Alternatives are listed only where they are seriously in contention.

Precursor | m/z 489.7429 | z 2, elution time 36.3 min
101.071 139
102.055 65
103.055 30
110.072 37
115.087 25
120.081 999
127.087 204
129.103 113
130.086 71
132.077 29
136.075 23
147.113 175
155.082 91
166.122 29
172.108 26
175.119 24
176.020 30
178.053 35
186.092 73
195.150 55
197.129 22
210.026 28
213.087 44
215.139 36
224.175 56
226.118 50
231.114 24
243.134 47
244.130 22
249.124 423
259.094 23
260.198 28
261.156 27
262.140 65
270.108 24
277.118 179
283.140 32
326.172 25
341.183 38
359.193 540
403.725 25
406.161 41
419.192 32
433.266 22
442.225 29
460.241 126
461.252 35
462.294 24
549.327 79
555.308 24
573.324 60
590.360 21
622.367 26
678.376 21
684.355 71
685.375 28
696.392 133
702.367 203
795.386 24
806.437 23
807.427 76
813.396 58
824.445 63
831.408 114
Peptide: FEELTPDK
How sure: 0.99
Modified residues: none | Elemental formula: C44H67N9O16 | Mass error: +0.7 ppm | Bonds covered: 7 of 7 | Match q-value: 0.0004 | Measured neutral mass: 977.471 Da | Stretches of unproven order: none
Ion assignments: [(102.055, "immonium E"), (120.081, "immonium F"), (129.103, "y1-H2O+"), (130.086, "y1-NH3+"), (147.113, "y1+"), (197.129, "int LT-H2O"), (213.087, "int PD"), (215.139, "int LT"), (243.134, "int EL"), (244.130, "y2-H2O+"), (249.124, "a2+"), (259.094, "int EE"), (262.140, "y2+"), (277.118, "b2+"), (341.183, "y3-H2O+"), (359.193, "y3+"), (406.161, "b3+"), (442.225, "y4-H2O+"), (460.241, "y4+"), (555.308, "y5-H2O+"), (573.324, "y5+"), (684.355, "y6-H2O+"), (702.367, "y6+"), (813.396, "y7-H2O+"), (831.408, "y7+")]
Likely co-fragmented peptide: GPQFSTTIK, charge 2, m/z 489.77; its peaks: b2+ 155.082, y2+ 260.198, b3+ 283.140, y4+ 462.294, y5+ 549.327, y6+ 696.392, y7+ 824.445

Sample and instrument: The peptides come from proteins digested with trypsin. The fragmentation method was HCD, and the measurements were made on Q Exactive.